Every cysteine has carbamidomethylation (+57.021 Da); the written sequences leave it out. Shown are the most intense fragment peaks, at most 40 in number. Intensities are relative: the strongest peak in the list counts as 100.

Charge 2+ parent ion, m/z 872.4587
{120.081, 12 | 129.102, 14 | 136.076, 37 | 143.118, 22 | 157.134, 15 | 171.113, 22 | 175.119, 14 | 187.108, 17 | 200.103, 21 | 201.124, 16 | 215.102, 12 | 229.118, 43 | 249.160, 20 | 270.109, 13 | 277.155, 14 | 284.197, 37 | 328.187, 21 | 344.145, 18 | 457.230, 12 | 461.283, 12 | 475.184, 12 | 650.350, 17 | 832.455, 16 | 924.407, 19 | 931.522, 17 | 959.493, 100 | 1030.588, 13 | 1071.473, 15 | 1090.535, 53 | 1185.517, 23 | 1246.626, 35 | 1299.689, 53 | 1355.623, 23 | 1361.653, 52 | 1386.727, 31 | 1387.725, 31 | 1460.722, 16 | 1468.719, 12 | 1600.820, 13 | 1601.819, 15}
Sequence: GILVN[+0.9840]GVMPGWTLTER
Match confidence: fairly confident, 90%
Modified residues: deamidation on N5
Calculated monoisotopic mass: 1742.9025 Da
Cleavages seen: 7 of 15
Observed mass: 1742.903 Da
Peak labels: 175.119 [y1] | 959.493 [y8] | 1090.535 [y9] | 1246.626 [y11] | 1361.653 [y12] | 1460.722 [y13] | 171.113 [b2] | 284.197 [b3] | 143.118 [a2] | 328.187 [int. LVN[+0.9840]]

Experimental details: Conditions of this sample: organism: Metallosphaera javensis; material: whole cells; treatment: none (host monoculture). Digested with trypsin. The instrument was Orbitrap Exploris 480, and the fragmentation method was HCD.